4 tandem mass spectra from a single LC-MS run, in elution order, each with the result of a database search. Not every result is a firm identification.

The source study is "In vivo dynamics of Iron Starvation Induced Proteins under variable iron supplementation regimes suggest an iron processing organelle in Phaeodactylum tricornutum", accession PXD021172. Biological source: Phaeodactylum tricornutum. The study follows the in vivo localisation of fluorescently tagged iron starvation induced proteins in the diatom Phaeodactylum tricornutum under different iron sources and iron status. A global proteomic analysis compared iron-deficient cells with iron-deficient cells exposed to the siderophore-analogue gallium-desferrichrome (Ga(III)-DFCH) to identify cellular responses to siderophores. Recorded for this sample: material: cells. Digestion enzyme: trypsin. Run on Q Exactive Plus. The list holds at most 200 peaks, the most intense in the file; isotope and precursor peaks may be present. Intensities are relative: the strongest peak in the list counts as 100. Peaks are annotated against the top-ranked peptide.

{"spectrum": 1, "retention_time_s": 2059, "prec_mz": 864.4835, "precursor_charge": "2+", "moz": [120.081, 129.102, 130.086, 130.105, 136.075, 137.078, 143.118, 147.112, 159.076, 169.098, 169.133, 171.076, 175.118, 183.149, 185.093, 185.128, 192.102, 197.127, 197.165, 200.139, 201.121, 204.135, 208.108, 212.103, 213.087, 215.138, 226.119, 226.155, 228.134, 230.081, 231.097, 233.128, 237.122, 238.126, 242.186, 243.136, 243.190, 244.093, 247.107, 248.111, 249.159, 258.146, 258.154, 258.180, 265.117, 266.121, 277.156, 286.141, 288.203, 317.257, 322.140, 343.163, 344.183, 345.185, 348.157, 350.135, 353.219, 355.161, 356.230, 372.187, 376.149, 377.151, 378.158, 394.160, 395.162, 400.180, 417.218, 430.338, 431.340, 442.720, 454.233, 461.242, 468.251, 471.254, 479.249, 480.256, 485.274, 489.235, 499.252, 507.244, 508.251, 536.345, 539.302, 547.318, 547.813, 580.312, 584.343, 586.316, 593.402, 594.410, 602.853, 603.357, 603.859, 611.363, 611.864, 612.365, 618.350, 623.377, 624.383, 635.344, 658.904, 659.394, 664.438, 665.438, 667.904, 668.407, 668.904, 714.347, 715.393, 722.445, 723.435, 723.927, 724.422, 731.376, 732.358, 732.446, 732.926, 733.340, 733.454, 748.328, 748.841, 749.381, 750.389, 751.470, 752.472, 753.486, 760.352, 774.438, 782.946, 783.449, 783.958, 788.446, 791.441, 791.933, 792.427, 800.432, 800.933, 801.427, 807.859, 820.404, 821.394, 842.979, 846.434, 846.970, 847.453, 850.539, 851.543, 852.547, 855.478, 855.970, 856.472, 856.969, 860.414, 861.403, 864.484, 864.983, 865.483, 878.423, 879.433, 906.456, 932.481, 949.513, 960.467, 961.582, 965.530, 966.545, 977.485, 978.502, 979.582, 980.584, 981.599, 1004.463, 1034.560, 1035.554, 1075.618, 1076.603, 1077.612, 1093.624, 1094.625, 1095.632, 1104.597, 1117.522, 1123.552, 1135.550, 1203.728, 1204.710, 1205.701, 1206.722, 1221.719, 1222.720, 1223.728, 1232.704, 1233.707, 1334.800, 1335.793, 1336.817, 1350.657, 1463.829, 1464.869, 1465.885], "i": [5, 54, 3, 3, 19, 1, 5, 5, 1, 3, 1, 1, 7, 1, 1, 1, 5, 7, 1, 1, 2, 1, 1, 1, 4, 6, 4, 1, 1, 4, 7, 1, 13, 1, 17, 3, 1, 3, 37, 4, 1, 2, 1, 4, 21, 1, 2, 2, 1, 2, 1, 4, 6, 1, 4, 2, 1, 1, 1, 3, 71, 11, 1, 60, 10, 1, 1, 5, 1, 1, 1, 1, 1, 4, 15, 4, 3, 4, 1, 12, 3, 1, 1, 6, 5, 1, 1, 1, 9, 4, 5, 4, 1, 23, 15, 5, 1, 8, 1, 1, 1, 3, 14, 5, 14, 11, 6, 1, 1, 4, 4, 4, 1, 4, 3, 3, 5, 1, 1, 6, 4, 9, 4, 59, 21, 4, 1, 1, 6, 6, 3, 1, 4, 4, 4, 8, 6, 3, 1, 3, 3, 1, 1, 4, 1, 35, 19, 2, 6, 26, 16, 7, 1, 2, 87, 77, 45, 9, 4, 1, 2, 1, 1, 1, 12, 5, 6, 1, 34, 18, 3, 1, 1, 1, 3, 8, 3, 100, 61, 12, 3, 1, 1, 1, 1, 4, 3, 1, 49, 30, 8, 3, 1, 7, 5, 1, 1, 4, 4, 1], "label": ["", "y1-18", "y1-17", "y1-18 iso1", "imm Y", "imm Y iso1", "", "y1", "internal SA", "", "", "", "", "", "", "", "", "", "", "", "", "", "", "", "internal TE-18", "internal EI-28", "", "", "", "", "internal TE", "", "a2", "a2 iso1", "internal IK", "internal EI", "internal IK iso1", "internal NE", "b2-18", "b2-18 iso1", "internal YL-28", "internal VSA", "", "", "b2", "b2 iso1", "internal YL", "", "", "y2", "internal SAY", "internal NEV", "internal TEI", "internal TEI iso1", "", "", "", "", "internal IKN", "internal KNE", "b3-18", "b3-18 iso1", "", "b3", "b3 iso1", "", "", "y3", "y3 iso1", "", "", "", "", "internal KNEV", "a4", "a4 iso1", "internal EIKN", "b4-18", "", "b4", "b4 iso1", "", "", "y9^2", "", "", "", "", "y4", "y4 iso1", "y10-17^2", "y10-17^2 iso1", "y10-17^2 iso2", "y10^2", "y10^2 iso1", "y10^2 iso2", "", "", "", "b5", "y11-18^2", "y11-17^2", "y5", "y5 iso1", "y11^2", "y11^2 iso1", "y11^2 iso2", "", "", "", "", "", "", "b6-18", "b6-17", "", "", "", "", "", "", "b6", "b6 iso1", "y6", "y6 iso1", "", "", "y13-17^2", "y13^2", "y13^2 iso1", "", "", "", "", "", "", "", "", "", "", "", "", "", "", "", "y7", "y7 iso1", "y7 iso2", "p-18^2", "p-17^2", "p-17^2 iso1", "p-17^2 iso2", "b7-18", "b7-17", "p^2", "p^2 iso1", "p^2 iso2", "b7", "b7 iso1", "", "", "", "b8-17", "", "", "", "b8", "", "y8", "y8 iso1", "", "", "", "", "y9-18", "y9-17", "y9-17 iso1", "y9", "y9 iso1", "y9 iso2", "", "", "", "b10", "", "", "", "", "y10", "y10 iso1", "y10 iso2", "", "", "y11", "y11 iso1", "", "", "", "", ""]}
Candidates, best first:
1. YTEIKNEVSAYLK(+42.05)K (strong, 90%)
Modified residues: trimethylation on K13
Calculated mass: 1726.9505 Da
Share of listed intensity explained: 84%
Bonds covered: 13 of 13

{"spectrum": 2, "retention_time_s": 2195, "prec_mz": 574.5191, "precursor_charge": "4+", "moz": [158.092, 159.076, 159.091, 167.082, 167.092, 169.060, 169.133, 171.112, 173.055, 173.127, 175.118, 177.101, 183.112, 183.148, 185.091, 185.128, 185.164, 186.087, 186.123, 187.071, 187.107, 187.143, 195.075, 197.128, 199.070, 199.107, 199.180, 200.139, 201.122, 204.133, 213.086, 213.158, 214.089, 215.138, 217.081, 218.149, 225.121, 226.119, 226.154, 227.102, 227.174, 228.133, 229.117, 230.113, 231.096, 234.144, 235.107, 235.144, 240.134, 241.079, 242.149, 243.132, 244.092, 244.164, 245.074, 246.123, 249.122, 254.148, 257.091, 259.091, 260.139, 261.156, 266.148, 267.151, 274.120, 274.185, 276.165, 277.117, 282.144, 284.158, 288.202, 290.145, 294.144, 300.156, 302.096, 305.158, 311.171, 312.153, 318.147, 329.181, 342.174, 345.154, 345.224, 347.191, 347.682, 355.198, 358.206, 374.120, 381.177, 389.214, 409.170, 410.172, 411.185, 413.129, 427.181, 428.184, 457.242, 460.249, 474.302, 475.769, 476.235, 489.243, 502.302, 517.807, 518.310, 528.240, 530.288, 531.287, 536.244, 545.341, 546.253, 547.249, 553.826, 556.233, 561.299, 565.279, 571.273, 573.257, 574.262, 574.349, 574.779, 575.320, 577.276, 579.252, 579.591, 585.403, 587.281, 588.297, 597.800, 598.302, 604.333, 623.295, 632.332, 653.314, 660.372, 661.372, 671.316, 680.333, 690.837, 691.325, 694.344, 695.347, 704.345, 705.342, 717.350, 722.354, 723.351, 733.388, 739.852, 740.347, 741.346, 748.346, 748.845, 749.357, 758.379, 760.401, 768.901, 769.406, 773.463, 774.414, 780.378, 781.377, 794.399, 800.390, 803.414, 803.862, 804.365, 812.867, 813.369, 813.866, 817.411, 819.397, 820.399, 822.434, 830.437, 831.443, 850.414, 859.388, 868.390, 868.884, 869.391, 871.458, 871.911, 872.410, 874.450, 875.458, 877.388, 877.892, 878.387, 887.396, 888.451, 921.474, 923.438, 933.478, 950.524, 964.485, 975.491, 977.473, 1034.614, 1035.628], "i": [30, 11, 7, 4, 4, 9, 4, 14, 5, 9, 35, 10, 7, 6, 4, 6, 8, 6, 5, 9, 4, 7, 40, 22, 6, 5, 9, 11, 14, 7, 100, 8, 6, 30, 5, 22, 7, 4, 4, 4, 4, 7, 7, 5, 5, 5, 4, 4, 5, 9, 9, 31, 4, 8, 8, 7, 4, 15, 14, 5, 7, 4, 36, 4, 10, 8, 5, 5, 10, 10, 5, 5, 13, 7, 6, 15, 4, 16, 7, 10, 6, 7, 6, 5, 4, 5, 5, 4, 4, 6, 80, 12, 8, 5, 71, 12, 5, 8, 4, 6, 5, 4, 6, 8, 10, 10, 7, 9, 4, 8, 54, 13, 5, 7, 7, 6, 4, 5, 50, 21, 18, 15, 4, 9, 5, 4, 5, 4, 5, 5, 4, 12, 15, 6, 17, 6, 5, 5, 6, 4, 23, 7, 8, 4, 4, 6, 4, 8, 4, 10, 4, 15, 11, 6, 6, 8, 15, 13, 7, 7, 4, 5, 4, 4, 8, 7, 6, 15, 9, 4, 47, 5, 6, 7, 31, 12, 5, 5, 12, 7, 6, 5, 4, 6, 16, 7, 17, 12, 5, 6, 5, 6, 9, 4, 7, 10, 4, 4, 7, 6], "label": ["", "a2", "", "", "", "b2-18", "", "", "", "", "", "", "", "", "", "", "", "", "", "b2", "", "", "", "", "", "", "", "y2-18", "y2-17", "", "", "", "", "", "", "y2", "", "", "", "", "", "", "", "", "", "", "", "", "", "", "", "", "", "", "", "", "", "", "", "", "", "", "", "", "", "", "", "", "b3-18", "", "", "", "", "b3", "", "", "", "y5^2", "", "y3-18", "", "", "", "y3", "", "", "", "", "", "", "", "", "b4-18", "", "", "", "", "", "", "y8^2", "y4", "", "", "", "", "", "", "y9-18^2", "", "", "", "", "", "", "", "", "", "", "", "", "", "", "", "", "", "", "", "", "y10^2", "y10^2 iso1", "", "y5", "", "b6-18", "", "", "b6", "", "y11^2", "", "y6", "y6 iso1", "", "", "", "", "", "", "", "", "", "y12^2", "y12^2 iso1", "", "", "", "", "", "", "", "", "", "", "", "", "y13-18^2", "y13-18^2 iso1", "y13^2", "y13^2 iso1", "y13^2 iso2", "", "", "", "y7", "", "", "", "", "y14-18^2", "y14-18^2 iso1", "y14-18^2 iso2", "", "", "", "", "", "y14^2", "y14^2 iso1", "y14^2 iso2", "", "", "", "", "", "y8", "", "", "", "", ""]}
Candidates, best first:
1. EGLEIEEDE(+57.02)DEKKAFEEAK (very weak, 25%)
2. EGLEIEEDED(+57.02)EKKAFEEAK (very weak, 25%)
3. EGLEIEEDEDE(+57.02)KKAFEEAK (very weak, 20%)
4. EGLEIEED(+57.02)EDEKKAFEEAK (very weak, 5%)
Positional isomers that this scan does not fully resolve.

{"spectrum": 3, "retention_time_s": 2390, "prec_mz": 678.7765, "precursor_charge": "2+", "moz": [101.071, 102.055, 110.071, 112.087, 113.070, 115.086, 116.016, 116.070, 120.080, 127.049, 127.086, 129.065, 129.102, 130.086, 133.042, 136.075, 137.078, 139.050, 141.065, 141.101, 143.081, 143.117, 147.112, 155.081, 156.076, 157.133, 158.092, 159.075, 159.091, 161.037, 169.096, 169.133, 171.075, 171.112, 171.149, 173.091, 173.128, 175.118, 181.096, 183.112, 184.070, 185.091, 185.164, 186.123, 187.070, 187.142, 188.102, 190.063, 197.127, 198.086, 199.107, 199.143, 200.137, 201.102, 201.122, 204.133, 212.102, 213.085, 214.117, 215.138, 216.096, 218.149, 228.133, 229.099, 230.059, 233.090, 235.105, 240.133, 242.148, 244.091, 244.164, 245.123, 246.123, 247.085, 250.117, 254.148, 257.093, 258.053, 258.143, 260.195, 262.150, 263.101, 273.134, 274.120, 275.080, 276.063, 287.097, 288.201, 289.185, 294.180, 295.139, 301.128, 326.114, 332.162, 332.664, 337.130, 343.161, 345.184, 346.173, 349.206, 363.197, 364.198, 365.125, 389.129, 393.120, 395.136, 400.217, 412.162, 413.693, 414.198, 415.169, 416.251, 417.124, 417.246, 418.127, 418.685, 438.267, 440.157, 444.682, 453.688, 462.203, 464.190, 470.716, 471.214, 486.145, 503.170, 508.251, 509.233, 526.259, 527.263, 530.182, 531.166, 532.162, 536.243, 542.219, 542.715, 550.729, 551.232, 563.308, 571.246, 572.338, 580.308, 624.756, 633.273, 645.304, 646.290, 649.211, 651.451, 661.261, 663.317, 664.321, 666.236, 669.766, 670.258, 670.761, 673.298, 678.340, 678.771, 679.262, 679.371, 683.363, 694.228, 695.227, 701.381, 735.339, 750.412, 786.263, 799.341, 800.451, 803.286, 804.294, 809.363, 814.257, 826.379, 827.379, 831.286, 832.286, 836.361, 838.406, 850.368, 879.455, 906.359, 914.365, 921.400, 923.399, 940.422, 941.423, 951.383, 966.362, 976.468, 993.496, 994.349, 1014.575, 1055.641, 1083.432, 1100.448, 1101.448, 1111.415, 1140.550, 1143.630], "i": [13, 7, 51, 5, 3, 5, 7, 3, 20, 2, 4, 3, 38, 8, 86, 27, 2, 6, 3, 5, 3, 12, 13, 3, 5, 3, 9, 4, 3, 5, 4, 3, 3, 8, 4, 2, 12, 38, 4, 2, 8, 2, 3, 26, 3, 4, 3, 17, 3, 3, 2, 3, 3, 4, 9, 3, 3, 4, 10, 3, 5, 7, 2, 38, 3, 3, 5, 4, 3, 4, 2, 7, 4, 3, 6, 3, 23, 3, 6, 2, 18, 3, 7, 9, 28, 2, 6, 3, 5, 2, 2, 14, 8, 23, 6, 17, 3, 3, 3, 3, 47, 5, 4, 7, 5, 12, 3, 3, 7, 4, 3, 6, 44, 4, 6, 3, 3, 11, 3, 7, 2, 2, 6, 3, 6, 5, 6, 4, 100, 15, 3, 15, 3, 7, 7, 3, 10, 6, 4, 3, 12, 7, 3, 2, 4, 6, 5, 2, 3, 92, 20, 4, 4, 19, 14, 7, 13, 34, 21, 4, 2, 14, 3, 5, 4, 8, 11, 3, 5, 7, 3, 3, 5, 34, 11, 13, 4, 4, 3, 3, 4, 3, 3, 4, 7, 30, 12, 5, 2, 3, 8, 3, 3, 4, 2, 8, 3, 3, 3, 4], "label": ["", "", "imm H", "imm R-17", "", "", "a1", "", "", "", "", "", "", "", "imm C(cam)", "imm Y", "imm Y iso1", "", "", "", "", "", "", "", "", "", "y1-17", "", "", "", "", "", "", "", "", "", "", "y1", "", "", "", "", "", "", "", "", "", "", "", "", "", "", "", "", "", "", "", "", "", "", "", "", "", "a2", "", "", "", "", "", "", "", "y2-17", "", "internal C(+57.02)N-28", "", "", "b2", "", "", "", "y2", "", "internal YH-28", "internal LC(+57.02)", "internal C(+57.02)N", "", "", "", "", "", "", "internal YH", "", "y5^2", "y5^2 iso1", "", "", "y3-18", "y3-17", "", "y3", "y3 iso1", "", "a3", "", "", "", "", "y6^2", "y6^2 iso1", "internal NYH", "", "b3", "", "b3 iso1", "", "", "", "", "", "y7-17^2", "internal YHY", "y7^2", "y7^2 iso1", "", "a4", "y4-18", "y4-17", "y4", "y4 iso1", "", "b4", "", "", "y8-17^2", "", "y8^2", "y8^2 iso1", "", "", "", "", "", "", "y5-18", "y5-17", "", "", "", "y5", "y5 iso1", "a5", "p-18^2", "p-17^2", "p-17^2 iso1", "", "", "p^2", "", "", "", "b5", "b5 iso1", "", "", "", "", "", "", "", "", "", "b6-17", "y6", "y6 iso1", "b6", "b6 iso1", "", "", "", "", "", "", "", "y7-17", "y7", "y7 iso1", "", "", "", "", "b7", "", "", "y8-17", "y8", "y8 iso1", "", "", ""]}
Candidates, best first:
1. C(+39.99)LC(+57.02)NYHYTSR (moderate, 75%)

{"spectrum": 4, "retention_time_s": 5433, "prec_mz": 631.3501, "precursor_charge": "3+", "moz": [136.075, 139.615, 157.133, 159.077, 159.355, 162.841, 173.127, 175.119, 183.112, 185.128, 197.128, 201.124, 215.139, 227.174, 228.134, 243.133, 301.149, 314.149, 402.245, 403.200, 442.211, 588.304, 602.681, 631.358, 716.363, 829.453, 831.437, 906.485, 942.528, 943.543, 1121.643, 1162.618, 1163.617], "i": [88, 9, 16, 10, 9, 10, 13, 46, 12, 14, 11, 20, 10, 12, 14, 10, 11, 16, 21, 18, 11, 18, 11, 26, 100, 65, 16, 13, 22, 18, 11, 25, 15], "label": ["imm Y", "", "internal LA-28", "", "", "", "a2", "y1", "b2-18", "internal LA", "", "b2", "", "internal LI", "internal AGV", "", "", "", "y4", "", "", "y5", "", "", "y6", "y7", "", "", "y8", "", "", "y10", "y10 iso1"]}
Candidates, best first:
1. ISM(+15.99)LAVVGYLIQE(+57.02)AGVR (strong, 90%)
Modified residues: oxidation on M3 and carbamidomethylation on E13
Calculated mass: 1891.0237 Da
Share of listed intensity explained: 70%
Bonds covered: 8 of 16